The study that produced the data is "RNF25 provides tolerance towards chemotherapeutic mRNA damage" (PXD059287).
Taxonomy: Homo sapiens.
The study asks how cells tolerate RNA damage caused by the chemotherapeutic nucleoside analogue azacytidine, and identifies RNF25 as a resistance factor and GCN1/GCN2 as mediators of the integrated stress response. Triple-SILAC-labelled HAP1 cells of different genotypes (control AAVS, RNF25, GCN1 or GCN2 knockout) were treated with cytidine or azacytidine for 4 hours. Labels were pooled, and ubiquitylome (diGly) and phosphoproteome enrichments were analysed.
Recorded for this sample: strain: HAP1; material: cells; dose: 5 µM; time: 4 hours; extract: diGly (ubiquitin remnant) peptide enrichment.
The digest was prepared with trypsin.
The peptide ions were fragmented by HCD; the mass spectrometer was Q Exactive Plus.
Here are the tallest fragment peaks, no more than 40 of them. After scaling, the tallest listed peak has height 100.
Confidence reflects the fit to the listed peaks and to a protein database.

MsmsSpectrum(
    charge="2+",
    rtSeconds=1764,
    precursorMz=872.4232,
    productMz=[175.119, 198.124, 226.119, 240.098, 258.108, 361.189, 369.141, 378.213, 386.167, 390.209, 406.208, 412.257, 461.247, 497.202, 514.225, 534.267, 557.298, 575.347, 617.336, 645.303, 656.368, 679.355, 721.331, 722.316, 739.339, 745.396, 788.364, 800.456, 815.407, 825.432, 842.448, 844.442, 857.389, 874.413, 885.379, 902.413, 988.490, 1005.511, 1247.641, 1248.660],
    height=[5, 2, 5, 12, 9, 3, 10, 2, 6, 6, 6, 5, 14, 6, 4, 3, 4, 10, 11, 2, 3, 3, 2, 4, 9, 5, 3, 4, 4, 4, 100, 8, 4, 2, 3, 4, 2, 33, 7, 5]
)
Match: (-17.03)-QQEQK(+114.04)YPQGVASQR
Estimated confidence: 99%
Error: -1.0 ppm
Explained intensity: 80%
Bond coverage: 11 of 13
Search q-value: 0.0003
Protein: Insulin-like growth factor 2 mRNA-binding protein 2 (IGF2BP2, Q9Y6M1)
Taxon: Homo sapiens
Measured neutral mass: 1742.832 Da
Peak identities: 175.12: y_1; 198.12: int. PQ-CO; 226.12: int. PQ; 240.10: b_2; 258.11: int. QE; 369.14: b_3; 378.21: int. K(+114.04)Y-CO; 386.17: int. QEQ; 390.21: y_3; 406.21: int. K(+114.04)Y; 461.25: y_4; 497.20: b_4; 534.27: int. QK(+114.04)Y; 617.34: y_6; 679.36: y_11-H2O^2; 721.33: b_12^2; 722.32: b_5-NH3; 739.34: b_5; 745.40: y_7; 842.45: y_8; 885.38: b_6-NH3; 988.49: y_9-NH3; 1005.51: y_9; 1247.64: y_10